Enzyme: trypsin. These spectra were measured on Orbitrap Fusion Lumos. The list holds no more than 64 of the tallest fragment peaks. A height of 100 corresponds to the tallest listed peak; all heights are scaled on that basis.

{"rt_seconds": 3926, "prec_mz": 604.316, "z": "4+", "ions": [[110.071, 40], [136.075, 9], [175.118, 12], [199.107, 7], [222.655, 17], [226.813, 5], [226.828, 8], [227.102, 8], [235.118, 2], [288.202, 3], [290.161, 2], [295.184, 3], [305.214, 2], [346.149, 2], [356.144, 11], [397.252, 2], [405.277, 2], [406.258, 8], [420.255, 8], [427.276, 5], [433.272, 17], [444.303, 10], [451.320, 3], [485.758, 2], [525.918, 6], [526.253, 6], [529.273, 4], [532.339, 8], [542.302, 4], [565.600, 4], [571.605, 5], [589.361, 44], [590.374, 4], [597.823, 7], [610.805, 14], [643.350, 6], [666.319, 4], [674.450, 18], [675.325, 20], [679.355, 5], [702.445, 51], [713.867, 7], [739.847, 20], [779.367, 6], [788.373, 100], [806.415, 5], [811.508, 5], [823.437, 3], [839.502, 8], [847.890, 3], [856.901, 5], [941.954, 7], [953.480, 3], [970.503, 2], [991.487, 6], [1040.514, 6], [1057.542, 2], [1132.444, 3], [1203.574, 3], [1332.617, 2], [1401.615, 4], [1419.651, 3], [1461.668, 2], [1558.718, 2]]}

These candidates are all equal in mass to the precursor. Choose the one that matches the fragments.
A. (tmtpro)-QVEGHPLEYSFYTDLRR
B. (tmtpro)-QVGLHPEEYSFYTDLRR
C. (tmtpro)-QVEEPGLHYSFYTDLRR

B, namely (tmtpro)-QVGLHPEEYSFYTDLRR. Matched b and y fragment ions: 16 for A, 25 for B and 15 for C.

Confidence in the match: 99%
Annotation: 788.373 is y12^2 | 702.445 is b4 | 589.361 is b3 | 110.071 is imm H | 739.847 is y11^2 | 675.325 is y10^2 | 674.450 is a4 | 433.272 is b1 | 222.655 is y3^2 | 610.805 is y9^2 | 175.118 is y1 | 356.144 is int. PEE | 444.303 is y3 | 136.075 is imm Y | 420.255 is b5^2 | 227.102 is int. PE | 839.502 is b5 | 532.339 is b2 | 713.867 is b10-H2O^2 | 199.107 is int. PE-CO | 941.954 is y15^2 | 597.823 is b8^2 | 526.253 is y12^3 M+1 | 779.367 is y12-H2O^2 | 991.487 is y16^2 | 525.918 is y12^3 | 1040.514 is y8-NH3 | 643.350 is y5-NH3 | 806.415 is y6-NH3 | 571.605 is y13^3 | 856.901 is y13^2 | 679.355 is b9^2 | 811.508 is a5 | 427.276 is y3-NH3 | 666.319 is y10-H2O^2 | 529.273 is y8^2 | 542.302 is y4-NH3 | 953.480 is y7-NH3 | 1203.574 is y9-NH3 | 847.890 is y13-H2O^2 | 823.437 is y6 | 1332.617 is y10-NH3 | 1461.668 is y11-NH3 | 1057.542 is y8 | 405.277 is a1 | 1558.718 is y12-NH3 | 970.503 is y7 | 485.758 is y7^2 | 235.118 is int. HP | 305.214 is whole tag